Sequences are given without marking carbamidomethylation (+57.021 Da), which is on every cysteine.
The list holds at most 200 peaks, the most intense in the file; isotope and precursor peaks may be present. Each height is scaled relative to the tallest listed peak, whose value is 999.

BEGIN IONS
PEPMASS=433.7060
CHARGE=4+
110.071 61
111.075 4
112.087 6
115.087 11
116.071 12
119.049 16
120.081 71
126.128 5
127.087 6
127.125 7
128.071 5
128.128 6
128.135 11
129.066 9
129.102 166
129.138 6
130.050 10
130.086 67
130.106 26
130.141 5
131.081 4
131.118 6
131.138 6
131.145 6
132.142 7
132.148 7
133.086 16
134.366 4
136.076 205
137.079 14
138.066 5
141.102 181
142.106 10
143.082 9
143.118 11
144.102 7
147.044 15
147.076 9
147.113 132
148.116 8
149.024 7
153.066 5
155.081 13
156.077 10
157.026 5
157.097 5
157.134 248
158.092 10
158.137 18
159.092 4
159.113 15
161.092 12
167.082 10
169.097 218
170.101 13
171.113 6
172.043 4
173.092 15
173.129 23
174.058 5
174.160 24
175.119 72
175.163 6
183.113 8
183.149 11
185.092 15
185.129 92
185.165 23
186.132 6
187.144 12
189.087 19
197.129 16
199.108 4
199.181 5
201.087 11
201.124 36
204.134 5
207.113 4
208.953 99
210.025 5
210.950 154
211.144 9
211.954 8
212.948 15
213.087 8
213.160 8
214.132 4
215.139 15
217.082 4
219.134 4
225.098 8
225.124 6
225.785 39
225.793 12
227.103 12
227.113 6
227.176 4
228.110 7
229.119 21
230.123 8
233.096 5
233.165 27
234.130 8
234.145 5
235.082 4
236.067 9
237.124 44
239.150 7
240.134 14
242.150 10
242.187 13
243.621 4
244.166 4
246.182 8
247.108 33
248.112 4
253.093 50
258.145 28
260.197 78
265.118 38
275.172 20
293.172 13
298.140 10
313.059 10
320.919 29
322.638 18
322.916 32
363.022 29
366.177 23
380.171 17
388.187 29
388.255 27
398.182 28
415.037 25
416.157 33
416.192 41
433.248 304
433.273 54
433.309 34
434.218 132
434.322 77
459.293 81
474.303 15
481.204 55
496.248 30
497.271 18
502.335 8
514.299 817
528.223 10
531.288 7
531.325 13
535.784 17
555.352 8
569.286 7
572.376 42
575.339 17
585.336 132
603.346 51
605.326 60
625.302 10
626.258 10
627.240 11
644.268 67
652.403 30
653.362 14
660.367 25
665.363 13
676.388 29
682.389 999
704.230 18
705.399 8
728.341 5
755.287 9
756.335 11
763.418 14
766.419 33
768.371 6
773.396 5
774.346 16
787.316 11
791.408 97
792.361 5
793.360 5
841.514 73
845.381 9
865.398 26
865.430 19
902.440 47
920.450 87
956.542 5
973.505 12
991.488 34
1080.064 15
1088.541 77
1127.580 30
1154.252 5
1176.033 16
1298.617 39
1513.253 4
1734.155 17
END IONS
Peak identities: 147.113 is y1+ +K; 531.325 is y4+ +RVE; 660.367 is y5+ +E; 791.408 is y6+ +M; 920.450 is y7+ +E; 991.488 is y8+ +A; 496.248 is y8++; 1088.541 is y9+ +P; 416.157 is b3+ +YDH; 644.268 is b5+ +LD; 322.638 is b5++; 129.102 is y1-H2O+; 130.086 is y1-NH3+; 258.145 is y2-H2O+; 514.299 is y4-NH3+; 773.396 is y6-H2O+; 902.440 is y7-H2O+; 626.258 is b5-H2O+; 298.140 is internal PAE; 366.177 is internal DHL; 481.204 is internal DHLD; 110.071 is Imm-H; 112.087 is Imm-R-NH3; 136.076 is Imm-Y; 111.075 is Imm-H isotope; 137.079 is Imm-Y isotope; 148.116 is y1+ isotope
Proposed sequence: YDHLDPAEMERVEK - 0.99
Modifications: none; Chemical formula: C74H114N20O26S; Monoisotopic mass: 1730.7934 Da; Precursor mass error: +0.9 ppm; Cleavages seen: 8 of 13; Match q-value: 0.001; Protein: Heat shock 70 kDa protein 4L (Hspa4l, P48722); Stretches of unproven order: Y1-H3, L4-D5, R11-E13

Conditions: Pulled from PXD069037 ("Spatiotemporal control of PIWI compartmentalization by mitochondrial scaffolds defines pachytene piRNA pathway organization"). This sample is of Mus musculus origin. Experimental condition: material: testis; genotype: wild type; time: adult; extract: immunoprecipitate. Digest: trypsin. Analysis was carried out on Q Exactive. Note that fragments of known charge are reported as if singly charged.